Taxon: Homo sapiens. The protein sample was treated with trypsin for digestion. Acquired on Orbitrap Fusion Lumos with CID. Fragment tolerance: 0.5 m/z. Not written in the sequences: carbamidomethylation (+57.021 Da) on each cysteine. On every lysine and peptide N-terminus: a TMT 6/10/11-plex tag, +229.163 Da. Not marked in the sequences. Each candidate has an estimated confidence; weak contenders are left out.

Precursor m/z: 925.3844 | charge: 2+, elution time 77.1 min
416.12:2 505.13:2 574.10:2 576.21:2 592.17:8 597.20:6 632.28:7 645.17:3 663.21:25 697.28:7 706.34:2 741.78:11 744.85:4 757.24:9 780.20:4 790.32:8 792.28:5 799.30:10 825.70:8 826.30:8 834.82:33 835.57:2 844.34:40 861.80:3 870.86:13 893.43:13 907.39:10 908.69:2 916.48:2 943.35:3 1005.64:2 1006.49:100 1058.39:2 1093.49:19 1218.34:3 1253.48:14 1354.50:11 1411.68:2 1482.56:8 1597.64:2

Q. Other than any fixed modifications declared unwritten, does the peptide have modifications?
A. Nope.

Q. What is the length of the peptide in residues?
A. Residue count: 14.

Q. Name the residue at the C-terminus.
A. It is tyrosine (Y).

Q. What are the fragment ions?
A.
| m/z | ion |
|---|---|
| 597.20 | y6 |
| 757.24 | y7 |
| 844.34 | y8 |
| 943.35 | y9 |
| 1058.39 | y10 |
| 1218.34 | y11 |
| 632.28 | b3 |
| 792.28 | b4 |
| 907.39 | b5 |
| 1006.49 | b6 |
| 1093.49 | b7 |
| 1253.48 | b8 |
| 1354.50 | b9 |
| 1411.68 | b10 |
| 1482.56 | b11 |
| 1597.64 | b12 |
| 826.30 | y8-H2O |
| 916.48 | precursor-H2O^2 |

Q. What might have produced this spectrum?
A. CELCDVSCTGADAY, 99%

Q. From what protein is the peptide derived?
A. Zinc finger RNA-binding protein (ZFR, Q96KR1), residues 384 to 397.